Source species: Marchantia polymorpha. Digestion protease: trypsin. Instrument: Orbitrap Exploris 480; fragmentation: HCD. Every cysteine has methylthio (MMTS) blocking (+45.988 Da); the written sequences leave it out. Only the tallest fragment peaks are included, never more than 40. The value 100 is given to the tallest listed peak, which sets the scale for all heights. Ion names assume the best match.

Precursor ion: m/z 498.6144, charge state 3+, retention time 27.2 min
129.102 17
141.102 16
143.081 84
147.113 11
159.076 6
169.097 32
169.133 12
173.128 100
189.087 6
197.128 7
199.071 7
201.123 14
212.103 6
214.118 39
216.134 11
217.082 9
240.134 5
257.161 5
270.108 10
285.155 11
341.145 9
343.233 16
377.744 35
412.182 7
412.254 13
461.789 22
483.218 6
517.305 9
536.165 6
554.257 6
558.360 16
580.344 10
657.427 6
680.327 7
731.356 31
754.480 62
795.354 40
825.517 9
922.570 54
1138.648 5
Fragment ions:
147.113  y1
343.233  y3
558.360  y5
657.427  y6
754.480  y7
377.744  y7(2+)
825.517  y8
922.570  y9
461.789  y9(2+)
1138.648  y11
143.081  b2
214.118  b3
285.155  b4
129.102  y1-H2O
517.305  y10-H2O(2+)
554.257  b7-H2O
257.161  a4
141.102  PA-CO internal
159.076  AS internal
169.097  PA internal
169.133  PV-CO internal
189.087  SE-CO internal
197.128  PV internal
199.071  SE-H2O internal
216.134  SK internal
217.082  SE internal
412.254  PVSK internal
580.344  PAPVSK internal
Likeliest peptide: AAAAASEPAPVSKPVK
Match confidence: 99%
Also possible: none close
Modified residues: none; Precursor mass error: -2.4 ppm; Bonds covered: 11 of 15; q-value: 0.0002; Protein match: ADP,ATP carrier protein (AXG93_3491s1200, A0A176VMV4); Location: 124-139; Organism: Marchantia polymorpha; Specificity: one end was not made by the enzyme